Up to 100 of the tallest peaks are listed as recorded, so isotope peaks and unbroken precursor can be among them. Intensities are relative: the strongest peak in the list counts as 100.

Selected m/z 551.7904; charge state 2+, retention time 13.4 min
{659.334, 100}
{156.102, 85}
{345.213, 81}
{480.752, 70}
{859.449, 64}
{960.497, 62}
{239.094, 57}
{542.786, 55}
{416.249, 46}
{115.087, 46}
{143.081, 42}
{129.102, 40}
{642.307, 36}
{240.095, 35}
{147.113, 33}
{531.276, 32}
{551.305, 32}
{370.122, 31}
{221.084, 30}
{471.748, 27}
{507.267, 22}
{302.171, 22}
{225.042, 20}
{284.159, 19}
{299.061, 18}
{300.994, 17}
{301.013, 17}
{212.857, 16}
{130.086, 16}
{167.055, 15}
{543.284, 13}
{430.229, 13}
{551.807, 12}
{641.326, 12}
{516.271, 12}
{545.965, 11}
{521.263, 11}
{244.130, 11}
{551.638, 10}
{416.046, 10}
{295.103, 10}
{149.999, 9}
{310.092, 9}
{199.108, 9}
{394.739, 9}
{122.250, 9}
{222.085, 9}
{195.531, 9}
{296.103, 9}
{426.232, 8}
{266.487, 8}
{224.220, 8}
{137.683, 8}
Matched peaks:
147.11: y(1) +K
345.21: y(3) +PT
416.25: y(4) +A
531.28: y(5) +D
659.33: y(6) +Q
859.45: y(7) +K(lac)
430.23: y(7)++
960.50: y(8) +T
480.75: y(8)++
516.27: y(9)++ +A
143.08: b(2) +AA
244.13: b(3) +T
129.10: y(1)-H2O
130.09: y(1)-NH3
641.33: y(6)-H2O
642.31: y(6)-NH3
471.75: y(8)-H2O++
507.27: y(9)-H2O++
426.23: b(4)-H2O
115.09: a(2)
542.79: prec-H2O++
199.11: int PT
284.16: int TK(lac)-H2O
302.17: int TK(lac)
543.28: prec-H2O++ 13C
ID: AATK(lac)QDAPTK
Posterior probability: 90%
Also possible: none
Modified residues: lactylation on K4
Elemental formula: C46H79N13O18
Calculated monoisotopic mass: 1101.5666 Da
Mass error: -0.3 ppm
Explained intensity: 63%
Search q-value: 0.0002
Measured neutral mass: 1101.566 Da

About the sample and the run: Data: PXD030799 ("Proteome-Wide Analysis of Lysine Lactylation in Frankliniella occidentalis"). Sample from Frankliniella sp. BIOUG14947-G11. Experimental condition: material: whole insect; extract: anti-lactyllysine immunoaffinity enrichment. Protease for the digest: trypsin. The instrument was Q Exactive HF, and the fragmentation method was HCD.